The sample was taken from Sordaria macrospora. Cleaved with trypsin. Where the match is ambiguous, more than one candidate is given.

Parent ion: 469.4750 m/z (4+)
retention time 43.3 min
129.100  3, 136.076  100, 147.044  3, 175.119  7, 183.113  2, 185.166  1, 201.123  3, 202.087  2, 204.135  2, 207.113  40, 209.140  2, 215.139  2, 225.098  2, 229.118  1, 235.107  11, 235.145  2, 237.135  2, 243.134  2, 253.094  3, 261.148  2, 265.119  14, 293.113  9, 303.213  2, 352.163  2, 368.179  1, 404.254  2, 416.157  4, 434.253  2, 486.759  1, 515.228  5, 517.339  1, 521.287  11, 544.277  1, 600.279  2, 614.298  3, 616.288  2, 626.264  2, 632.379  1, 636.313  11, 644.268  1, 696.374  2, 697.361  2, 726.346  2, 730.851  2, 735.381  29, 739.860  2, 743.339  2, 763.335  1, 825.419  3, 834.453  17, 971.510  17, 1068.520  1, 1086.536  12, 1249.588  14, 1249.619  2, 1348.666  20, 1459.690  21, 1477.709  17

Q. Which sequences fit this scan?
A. YAYEVYDHVVDSMKR, 99%

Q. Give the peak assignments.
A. 136.076 (imm Y), 175.119 (y1), 201.123 (int. EV-CO), 207.113 (a2), 209.140 (int. HV-CO), 225.098 (int. DH-CO), 229.118 (int. EV), 235.107 (b2), 237.135 (int. HV), 253.094 (int. DH), 261.148 (y4(2+)), 265.119 (int. YE-CO), 293.113 (int. YE), 303.213 (y2), 352.163 (int. DHV), 416.157 (int. YDH), 434.253 (y3), 515.228 (int. VYDH), 521.287 (y4), 636.313 (y5), 730.851 (y12-NH3(2+)), 735.381 (y6), 834.453 (y7), 971.510 (y8), 1068.520 (y9-H2O), 1086.536 (y9), 1249.588 (y10), 1348.666 (y11), 1459.690 (y12-H2O), 1477.709 (y12)